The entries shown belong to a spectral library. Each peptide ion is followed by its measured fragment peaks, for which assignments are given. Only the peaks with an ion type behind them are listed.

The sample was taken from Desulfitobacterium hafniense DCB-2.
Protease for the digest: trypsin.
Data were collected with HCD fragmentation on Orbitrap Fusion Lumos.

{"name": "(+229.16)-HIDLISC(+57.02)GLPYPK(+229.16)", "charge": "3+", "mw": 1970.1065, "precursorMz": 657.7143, "mass": [110.072, 136.077, 230.172, 298.176, 354.718, 367.231, 376.278, 473.332, 595.344, 708.430, 733.450, 821.517, 1063.594, 1125.595], "ab": [165, 172, 332, 165, 299, 181, 306, 1000, 420, 471, 365, 195, 145, 114], "ion": ["imm H", "imm Y", "cleaved tag", "b3(2+)", "b4(2+)", "b1", "y1", "y2", "b3", "b4", "y4", "b5", "y7", "b8"]}
Confidence: 99%

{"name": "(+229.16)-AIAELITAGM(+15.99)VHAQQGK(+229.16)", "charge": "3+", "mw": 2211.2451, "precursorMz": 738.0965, "mass": [110.072, 173.093, 181.109, 201.088, 209.104, 230.115, 230.172, 237.136, 273.214, 301.209, 314.173, 337.164, 376.278, 386.299, 414.294, 433.300, 449.262, 485.331, 544.333, 561.359, 586.380, 614.375, 671.408, 672.392, 689.419, 699.465, 716.759, 727.459, 743.430, 760.455, 840.543, 897.515, 923.580, 941.591, 994.618, 996.584, 1012.628, 1069.651, 1136.641, 1152.688, 1207.679, 1216.686, 1251.756, 1308.725, 1315.752], "ab": [740, 56, 85, 50, 191, 79, 420, 74, 120, 251, 95, 54, 151, 119, 220, 488, 322, 208, 107, 479, 56, 817, 65, 227, 588, 78, 244, 1000, 53, 975, 625, 505, 139, 339, 145, 105, 132, 383, 100, 288, 83, 104, 156, 100, 84], "ion": ["imm H", "internal TA", "internal HA-28", "internal AE", "internal HA", "internal TAG", "cleaved tag", "internal VH", "a1", "b1", "internal IAE", "internal HAQ", "y1", "a2", "b2", "y2", "y6(2+)", "b3", "y3-17", "y3", "a4", "b4", "y4-18", "y4-17", "y4", "a5", "precursor-64(3+)", "b5", "y5-17", "y5", "b6", "y6", "b7-18", "b7", "b8-18", "y7", "b8", "b9", "y9-64", "b10-64", "y10-64", "b10", "b11-64", "y11-64", "b11"]}
Confidence: 99%